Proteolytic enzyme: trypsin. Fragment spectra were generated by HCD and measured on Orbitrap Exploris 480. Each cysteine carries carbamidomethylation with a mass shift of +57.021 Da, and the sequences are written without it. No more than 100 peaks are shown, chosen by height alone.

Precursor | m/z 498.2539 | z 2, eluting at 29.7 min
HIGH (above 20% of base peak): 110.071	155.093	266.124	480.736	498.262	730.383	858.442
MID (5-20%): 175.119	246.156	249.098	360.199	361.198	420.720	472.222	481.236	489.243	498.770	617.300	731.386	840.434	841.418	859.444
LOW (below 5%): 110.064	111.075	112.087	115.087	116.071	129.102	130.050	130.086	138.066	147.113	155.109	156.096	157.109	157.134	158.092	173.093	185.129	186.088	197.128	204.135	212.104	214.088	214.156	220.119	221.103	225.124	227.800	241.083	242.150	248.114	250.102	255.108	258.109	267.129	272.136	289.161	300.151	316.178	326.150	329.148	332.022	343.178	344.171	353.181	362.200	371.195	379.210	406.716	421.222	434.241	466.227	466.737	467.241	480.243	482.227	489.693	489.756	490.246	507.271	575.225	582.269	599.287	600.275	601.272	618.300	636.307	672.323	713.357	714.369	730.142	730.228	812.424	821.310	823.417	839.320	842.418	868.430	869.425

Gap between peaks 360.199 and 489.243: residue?
The spacing comes out at 129.044. That corresponds to glutamate (E), residue mass 129.043.

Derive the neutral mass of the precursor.
994.493 Da, the result of (m/z minus 1.00728) times 2.

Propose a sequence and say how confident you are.
#1 HQLQEANR (0.99)

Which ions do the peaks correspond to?
175.119 y1, 289.161 y2, 360.199 y3, 489.243 y4, 617.300 y5, 730.383 y6, 858.442 y7, 266.124 b2, 379.210 b3, 507.271 b4, 636.307 b5, 157.109 y1-H2O, 158.092 y1-NH3, 272.136 y2-NH3, 599.287 y5-H2O, 600.275 y5-NH3, 300.151 y5-H2O^2+, 713.357 y6-NH3, 840.434 y7-H2O, 841.418 y7-NH3, 420.720 y7-H2O^2+, 248.114 b2-H2O, 249.098 b2-NH3, 186.088 internal AN, 214.156 internal QL-CO, 242.150 internal QL, 258.109 internal QE, 329.148 internal QEA, 353.181 internal LQE-H2O, 371.195 internal LQE, 110.071 imm. H, 112.087 imm. R-NH3, 111.075 imm. H 13C, 250.102 b2-NH3 13C, 267.129 b2 13C, 421.222 y7-H2O^2+ 13C, 490.246 y4 13C, 618.300 y5 13C, 731.386 y6 13C, 842.418 y7-NH3 13C, 859.444 y7 13C

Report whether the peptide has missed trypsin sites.
No missed sites.